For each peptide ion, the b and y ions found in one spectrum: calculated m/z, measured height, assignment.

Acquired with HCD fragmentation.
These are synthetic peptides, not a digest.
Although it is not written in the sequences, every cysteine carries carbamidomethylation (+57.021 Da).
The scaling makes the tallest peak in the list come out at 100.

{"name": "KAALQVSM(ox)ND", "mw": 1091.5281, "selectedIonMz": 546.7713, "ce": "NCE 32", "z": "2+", "mz": [134.04,200.14,248.09,271.18,384.26,482.16,512.32,611.39,698.42,845.45], "intensity": [15,16,44,19,49,30,51,100,43,34], "annotation": ["y1","b2","y2","b3","b4","y4","b5","b6","b7","b8"]}

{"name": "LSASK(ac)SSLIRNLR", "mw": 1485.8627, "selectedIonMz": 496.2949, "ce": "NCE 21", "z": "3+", "mz": [201.12,436.28,479.79,564.85,608.36,643.88,687.40], "intensity": [15,1,7,9,29,100,81], "annotation": ["b2","y7++","y8++","y9++","y10++","y11++","y12++"]}

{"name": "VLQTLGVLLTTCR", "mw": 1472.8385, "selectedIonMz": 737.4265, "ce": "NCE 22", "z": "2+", "mz": [175.12,213.16,335.15,341.22,436.20,442.27,537.24,555.35,612.37,631.35,650.33,687.89,711.44,763.41,824.52,862.48,919.50,937.61,1032.59,1038.66,1133.63,1261.69], "intensity": [2,10,7,19,19,15,41,35,10,32,36,4,19,45,15,16,100,11,15,4,20,6], "annotation": ["y1","b2","y2","b3","y3","b4","y4","b5","b6","y11++","y5","y12++","b7","y6","b8","y7","y8","b9","y9","b10","y10","y11"]}

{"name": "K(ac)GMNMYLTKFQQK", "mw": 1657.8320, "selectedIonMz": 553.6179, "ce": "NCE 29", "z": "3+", "mz": [147.11,228.13,275.17,339.70,359.17,384.16,390.22,403.23,446.77,473.22,491.23,528.30,550.30,593.82,604.26,650.84,678.39,692.84,716.36,744.87,767.32,779.44,880.41,892.53,981.45,1055.59,1186.63], "intensity": [12,20,5,5,11,3,12,5,7,16,2,12,32,9,40,23,19,2,40,100,17,50,5,31,1,13,4], "annotation": ["y1","b2","y2","y5++","b3","b6++","y6++","y3","y7++","b4","b8++","y8++","y4","y9++","b5","y10++","y5","b11++","y11++","y12++","b6","y6","b7","y7","b8","y8","y9"]}

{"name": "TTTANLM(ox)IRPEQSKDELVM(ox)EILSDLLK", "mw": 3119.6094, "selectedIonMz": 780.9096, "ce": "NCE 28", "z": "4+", "mz": [147.11,187.14,203.10,260.20,304.15,373.28,488.31,489.23,539.30,558.30,575.34,588.83,602.31,645.37,688.42,709.89,753.73,767.41,791.43,794.41,801.51,840.44,874.97,878.14,916.15,930.55,939.00,939.83,954.48,973.51,1007.19,1022.52,1052.05,1077.59,1176.65,1186.64,1273.65,1289.74,1533.81], "intensity": [21,3,70,13,3,15,6,3,9,1,18,3,3,3,30,3,7,4,13,1,15,15,3,13,34,21,1,40,1,100,6,1,7,30,13,3,4,3,3], "annotation": ["y1","y3++","b2","y2","b3","y3","y4","b5","y9++","b10++","y5","y10++","b6","y11++","y6","y12++","y19+++","y13++","y20+++","b14++","y7","y21+++","y15++","y22+++","y23+++","y8","y16++","y24+++","b25+++","y25+++","y26+++","b18++","y18++","y9","y10","y20++","b22++","y11","y13"]}

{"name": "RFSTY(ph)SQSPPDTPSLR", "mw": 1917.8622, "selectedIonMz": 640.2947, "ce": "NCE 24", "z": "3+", "mz": [368.15,393.21,411.66,441.74,472.29,475.69,485.25,519.21,567.73,573.34,688.36,735.29,785.42,822.32,882.47,950.38,969.50,1037.41], "intensity": [1,3,1,100,2,1,6,11,1,4,2,5,18,3,17,9,4,23], "annotation": ["b5++","y7++","b6++","y8++","y4","b7++","y9++","b8++","b9++","y5","y6","b5","y7","b6","y8","b7","y9","b8"]}

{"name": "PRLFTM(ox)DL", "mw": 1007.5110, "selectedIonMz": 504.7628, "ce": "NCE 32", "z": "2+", "mz": [132.10,247.13,254.16,257.66,308.18,367.25,381.70,394.16,439.22,495.21,514.31,615.36,762.40,877.42,911.47], "intensity": [52,56,51,3,16,17,23,16,67,10,78,79,61,100,6], "annotation": ["y1","y2","b2","b4++","b5++","b3","b6++","y3","b7++","y4","b4","b5","b6","b7","y7"]}

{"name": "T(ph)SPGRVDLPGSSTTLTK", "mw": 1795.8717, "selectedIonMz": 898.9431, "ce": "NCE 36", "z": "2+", "mz": [147.11,248.16,361.24,462.29,560.30,563.34,650.37,764.92,794.43,808.44,891.48,1004.56,1119.59,1528.83], "intensity": [28,75,23,17,4,7,8,22,4,100,34,17,6,4], "annotation": ["y1","y2","y3","y4","y11++","y5","y6","y15++","y8","y16++","y9","y10","y11","y15"]}

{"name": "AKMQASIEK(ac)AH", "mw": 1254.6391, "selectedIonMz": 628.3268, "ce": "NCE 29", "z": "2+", "mz": [156.08,200.14,227.11,331.18,397.22,459.24,526.26,528.76,530.28,592.81,639.35,726.38,797.42,925.47,1029.54,1056.51,1100.58], "intensity": [71,75,26,29,27,11,27,5,13,30,20,64,73,39,10,100,28], "annotation": ["y1","b2","y2","b3","y3","b4","y4","y9++","b5","y10++","y5","y6","y7","y8","b9","y9","b10"]}

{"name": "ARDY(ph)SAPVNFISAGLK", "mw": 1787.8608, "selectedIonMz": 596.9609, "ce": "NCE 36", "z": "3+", "mz": [147.11,260.20,317.22,368.22,388.26,421.17,475.29,586.20,588.37,673.23,735.44,744.27,849.48,940.39,948.55,1054.44], "intensity": [27,9,14,3,11,8,36,4,26,13,21,100,39,14,5,16], "annotation": ["y1","y2","y3","y7++","y4","b7++","y5","b4","y6","b5","y7","b6","y8","b8","y9","b9"]}

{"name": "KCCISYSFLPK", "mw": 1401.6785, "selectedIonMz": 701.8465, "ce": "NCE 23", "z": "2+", "mz": [147.11,244.17,289.13,357.25,449.16,504.32,562.25,580.27,591.35,628.79,637.80,649.28,754.41,812.34,841.45,899.38,954.53,1046.44,1114.56,1159.53,1274.59], "intensity": [3,100,10,8,4,2,7,2,5,3,52,1,4,4,19,4,8,13,25,83,46], "annotation": ["y1","y2","b2","y3","b3","y4","b4","b9++","y5","b10++","y10++","b5","y6","b6","y7","b7","y8","b8","y9","b9","y10"]}

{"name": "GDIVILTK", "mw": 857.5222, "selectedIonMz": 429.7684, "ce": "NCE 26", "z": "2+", "mz": [147.11,173.06,248.16,286.14,343.74,361.24,385.21,474.33,498.29,573.40,686.48], "intensity": [7,13,28,23,9,26,7,72,2,100,30], "annotation": ["y1","b2","y2","b3","y6++","y3","b4","y4","b5","y5","y6"]}

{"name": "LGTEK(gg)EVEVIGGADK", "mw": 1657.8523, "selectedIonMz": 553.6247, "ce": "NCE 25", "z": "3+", "mz": [147.11,171.11,262.14,272.16,280.66,330.19,333.18,386.70,390.20,394.71,401.20,436.23,444.25,447.22,500.75,550.29,560.30,606.83,629.84,643.34,659.37,694.36,699.37,744.88,772.38,773.39,788.41,871.45,887.48,1000.49,1016.53,1099.56], "intensity": [4,5,4,2,13,4,2,4,12,2,4,7,2,100,19,15,73,2,5,5,40,2,2,6,20,18,36,13,5,23,2,20], "annotation": ["y1","b2","y2","b3","y6++","y7++","y3","b6++","y4","y8++","b4","b7++","y9++","y5","b8++","b9++","y6","b10++","y11++","b5","y7","y12++","b13++","y13++","b6","y14++","y8","b7","y9","b8","y10","b9"]}